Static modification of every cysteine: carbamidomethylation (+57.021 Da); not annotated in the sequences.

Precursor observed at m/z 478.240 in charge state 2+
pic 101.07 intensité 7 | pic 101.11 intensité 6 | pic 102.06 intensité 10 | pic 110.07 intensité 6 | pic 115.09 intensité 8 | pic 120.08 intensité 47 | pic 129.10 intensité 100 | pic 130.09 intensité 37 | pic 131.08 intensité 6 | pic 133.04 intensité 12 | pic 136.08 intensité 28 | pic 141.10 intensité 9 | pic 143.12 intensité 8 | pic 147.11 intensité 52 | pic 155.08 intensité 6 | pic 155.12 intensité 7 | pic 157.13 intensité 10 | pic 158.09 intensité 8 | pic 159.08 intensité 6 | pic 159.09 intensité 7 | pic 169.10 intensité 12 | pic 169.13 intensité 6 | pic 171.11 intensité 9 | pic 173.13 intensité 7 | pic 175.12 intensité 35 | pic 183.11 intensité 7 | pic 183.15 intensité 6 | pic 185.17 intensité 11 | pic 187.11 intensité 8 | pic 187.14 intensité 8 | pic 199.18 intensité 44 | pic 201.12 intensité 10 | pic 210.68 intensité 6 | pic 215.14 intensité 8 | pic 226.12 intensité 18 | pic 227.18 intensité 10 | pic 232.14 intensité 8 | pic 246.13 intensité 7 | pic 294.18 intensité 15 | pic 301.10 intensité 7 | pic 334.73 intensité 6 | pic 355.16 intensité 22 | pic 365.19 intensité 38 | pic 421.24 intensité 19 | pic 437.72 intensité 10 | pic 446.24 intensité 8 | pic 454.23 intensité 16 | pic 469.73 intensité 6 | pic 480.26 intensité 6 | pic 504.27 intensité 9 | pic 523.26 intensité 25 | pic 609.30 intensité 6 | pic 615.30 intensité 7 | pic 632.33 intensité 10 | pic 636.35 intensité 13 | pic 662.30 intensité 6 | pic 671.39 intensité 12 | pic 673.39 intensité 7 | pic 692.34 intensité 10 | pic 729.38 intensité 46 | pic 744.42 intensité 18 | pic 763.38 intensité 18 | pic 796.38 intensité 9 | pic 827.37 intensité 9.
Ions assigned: y1 (147.11) | y2 (294.18) | y3 (480.26) | y4 (609.30) | y6 (827.37) | b5 (662.30) | y1-H2O (129.10) | y1-NH3 (130.09) | y5-CH4SO (692.34) | y6-CH4SO (763.38) | b2-NH3 (183.11) | a1 (101.11) | prec-CH4SO^2+ (446.24) | imm(E) (102.06) | imm(F) (120.08) | imm(W) (159.09)
Best match: KAM[+15.9949]EWFK - 0.99
Elemental formula: C45H66N10O11S
Monoisotopic mass: 954.4633 Da
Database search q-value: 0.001
Precursor neutral mass: 954.465 Da
Order not fixed by the main ion series: A2-M3

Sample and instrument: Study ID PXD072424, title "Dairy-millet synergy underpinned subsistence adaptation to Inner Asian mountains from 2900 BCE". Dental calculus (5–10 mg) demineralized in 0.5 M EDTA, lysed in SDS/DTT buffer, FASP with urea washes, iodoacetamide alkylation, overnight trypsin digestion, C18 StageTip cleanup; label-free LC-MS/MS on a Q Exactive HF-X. Experimental condition: organism: Homo sapiens; material: dental calculus; extract: EDTA demineralization, FASP tryptic digest. Peptides were produced with trypsin as the protease.